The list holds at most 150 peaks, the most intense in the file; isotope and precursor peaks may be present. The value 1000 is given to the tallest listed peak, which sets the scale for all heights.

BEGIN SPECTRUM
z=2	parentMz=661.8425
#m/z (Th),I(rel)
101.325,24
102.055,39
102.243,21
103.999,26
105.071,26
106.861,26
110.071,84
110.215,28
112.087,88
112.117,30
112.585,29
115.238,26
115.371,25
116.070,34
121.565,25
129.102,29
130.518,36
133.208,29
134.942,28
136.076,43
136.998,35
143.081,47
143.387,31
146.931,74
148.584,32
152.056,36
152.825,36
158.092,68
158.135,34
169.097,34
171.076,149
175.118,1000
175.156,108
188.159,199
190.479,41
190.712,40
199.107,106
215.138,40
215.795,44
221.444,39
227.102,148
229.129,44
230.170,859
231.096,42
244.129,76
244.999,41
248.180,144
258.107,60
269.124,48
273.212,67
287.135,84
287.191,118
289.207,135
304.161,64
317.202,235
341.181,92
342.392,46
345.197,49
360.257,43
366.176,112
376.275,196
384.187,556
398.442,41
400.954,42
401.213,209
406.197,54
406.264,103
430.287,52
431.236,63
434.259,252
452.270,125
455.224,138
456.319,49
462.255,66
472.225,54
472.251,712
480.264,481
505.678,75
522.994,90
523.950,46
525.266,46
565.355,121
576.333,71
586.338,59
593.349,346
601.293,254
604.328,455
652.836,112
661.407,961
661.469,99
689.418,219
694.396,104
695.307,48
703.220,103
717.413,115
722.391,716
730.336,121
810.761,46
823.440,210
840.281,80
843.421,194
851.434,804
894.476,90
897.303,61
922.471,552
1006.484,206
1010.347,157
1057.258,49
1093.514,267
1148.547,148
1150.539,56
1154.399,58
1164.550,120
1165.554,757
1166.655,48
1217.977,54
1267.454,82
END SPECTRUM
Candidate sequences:
1) [TMT6plex]-SYLEEAPER (high)
Mods: a TMT 6/10/11-plex tag on the N-terminus; Molecular formula: C55[13C]4H92N13[15N]O20; Mass error: -0.9 ppm; Bond coverage: 8 of 8; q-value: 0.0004; Protein match: Rho guanine nucleotide exchange factor 12 (Arhgef12, Q8R4H2); Position in protein: 318-326; Taxon: Mus musculus; Residues the ladder does not order: none
Interpreted peaks: 102.055 E immonium, 112.087 R-NH3 immonium, 136.076 Y immonium, 158.092 y1-NH3, 169.097 AP internal, 175.118 y1, 199.107 PE-CO internal, 227.102 PE internal, 230.170 tag ion, 287.135 y2-NH3, 289.207 a1, 304.161 y2, 317.202 b1, 384.187 y3-NH3, 401.213 y3, 406.197 YLE internal, 452.270 a2, 455.224 y4-NH3, 462.255 b2-H2O, 472.251 y4, 480.264 b2, 565.355 a3, 593.349 b3, 601.293 y5, 652.836 precursor-H2O^2, 694.396 a4, 722.391 b4, 730.336 y6, 823.440 a5, 843.421 y7, 851.434 b5, 894.476 a6, 922.471 b6, 1006.484 y8

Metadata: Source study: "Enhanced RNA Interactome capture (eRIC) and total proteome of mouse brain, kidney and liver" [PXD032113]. Organism of origin: Mus musculus. Organ cryosections UV-crosslinked (254 nm) or not, lysed, poly(A) RNPs captured on LNA2.T beads and RNase-eluted; SP3 digestion, TMT10plex labelling, high-pH fractionation; nano-LC C18 on Orbitrap Fusion Lumos, positive DDA. Sample conditions: strain: C57BL/6J; genotype: wild type. Digest: trypsin. Acquisition instrument: Orbitrap Fusion Lumos.